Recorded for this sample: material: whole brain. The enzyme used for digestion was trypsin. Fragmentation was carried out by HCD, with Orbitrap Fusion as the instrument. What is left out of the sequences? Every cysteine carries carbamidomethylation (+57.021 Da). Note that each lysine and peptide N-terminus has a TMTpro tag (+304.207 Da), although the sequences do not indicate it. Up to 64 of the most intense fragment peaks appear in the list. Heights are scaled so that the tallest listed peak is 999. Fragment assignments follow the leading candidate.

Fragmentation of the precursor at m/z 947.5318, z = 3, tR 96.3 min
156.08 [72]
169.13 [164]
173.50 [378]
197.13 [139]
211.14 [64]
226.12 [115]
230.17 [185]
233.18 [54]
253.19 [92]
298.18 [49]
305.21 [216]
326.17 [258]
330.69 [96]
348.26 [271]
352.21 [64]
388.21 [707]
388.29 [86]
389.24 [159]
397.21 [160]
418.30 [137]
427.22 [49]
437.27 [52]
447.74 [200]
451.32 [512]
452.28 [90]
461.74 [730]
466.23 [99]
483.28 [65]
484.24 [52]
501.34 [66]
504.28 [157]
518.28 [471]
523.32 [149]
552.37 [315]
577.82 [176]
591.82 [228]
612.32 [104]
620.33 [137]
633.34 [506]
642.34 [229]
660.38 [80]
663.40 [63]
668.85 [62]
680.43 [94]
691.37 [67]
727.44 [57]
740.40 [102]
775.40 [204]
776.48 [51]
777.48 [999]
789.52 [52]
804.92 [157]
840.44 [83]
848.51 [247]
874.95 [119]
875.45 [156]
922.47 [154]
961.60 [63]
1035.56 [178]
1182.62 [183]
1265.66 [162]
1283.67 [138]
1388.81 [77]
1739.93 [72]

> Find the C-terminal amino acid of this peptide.
That is lysine (K).

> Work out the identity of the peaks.
y1 +K = 451.32; y2 +T = 552.37; y3 +Q = 680.43; y4 +P = 777.48; y4 2+ = 389.24; y5 +A = 848.51; y6 +L = 961.60; b1 +F = 452.28; b2 +A = 523.32; b3 +H = 660.38; b3 2+ = 330.69; b4 +D = 775.40; b4 2+ = 388.21; b5 +F = 922.47; b5 2+ = 461.74; b6 +L = 1035.56; b6 2+ = 518.28; b7 +F = 1182.62; b7 2+ = 591.82; b8 +T = 1283.67; b8 2+ = 642.34; b10 2+ +PV = 740.40; b11 2+ +E = 804.92; b12 2+ +A = 840.44; y3-NH3 = 663.40; b8-H2O = 1265.66; b8-H2O 2+ = 633.34; b13-H2O 2+ = 874.95; internal PV-CO = 169.13; internal PV = 197.13; internal PQ = 226.12; internal TPV = 298.18; internal PVE = 326.17; internal PVEA = 397.21; internal TPVE = 427.22; internal PVEAS = 484.24; whole tag = 305.21; b13-H2O 2+ isotope = 875.45

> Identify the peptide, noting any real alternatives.
FAHDFLFTPVEASLLAPQTK
Probability correct: 99%

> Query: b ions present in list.
b1, b2, b3, b4, b5, b6, b7, b8, b10, b11 and b12.

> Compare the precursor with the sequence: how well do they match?
Calculated m/z 947.5329 implies an error of -1.2 ppm.

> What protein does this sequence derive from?
Arsenite methyltransferase (As3mt, Q8VHT6), residues 315 to 334.

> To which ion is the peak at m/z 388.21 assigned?
The peak at m/z 388.21 comes from b4 2+, that is, the first 4 residues (FAHD), charge 2+.